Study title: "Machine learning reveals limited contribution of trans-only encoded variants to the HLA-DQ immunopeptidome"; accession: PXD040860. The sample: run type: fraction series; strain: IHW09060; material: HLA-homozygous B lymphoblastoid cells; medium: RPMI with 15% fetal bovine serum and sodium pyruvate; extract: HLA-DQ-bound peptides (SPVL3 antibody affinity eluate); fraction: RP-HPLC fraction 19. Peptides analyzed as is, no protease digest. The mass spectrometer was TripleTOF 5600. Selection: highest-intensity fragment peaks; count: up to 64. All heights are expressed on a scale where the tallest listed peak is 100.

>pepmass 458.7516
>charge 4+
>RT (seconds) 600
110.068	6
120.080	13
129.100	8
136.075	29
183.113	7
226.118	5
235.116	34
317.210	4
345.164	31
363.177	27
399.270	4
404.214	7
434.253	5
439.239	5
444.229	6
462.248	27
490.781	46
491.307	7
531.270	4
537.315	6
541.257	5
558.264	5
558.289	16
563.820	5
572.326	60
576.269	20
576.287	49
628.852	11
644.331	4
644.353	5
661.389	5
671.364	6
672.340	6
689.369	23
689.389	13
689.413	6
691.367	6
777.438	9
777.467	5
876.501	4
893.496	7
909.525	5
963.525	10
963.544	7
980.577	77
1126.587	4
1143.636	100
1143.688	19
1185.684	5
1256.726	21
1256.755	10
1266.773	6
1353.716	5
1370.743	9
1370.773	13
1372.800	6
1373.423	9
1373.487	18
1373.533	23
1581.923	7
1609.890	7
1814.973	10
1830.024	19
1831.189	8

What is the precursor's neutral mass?
With 1.00728 as the proton mass, (m/z − 1.00728) × 4 = 1830.977 Da.

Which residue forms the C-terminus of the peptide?
Alanine [A].

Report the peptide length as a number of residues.
15 residues long.

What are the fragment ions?
537.315,y4
893.496,y7 +VTR
980.577,y8 +S
490.781,y8 2+
1143.636,y9 +Y
572.326,y9 2+
1256.726,y10 +I
628.852,y10 2+
1370.743,y11 +N
235.116,b2 +HP
363.177,b3 +Q
462.248,b4 +V
576.287,b5 +N
689.369,b6 +I
777.438,y6-NH3
876.501,y7-NH3
963.544,y8-NH3
1126.587,y9-NH3
563.820,y9-NH3 2+
1353.716,y11-NH3
345.164,b3-H2O
444.229,b4-H2O
558.289,b5-H2O
671.364,b6-H2O
672.340,b6-NH3
110.068,a1
434.253,a4
226.118,int. PQ
136.075,imm(Y)

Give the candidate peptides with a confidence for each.
HPQVNIYSVTRKRYA
Match confidence: 99%
Other candidates: n/a

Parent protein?
Fascin (FSCN1, Q16658), residues 139 to 153.

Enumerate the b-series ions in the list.
b2, b3, b4, b5 and b6.

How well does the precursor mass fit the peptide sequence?
Calc. m/z 458.7536, error -4.4 ppm.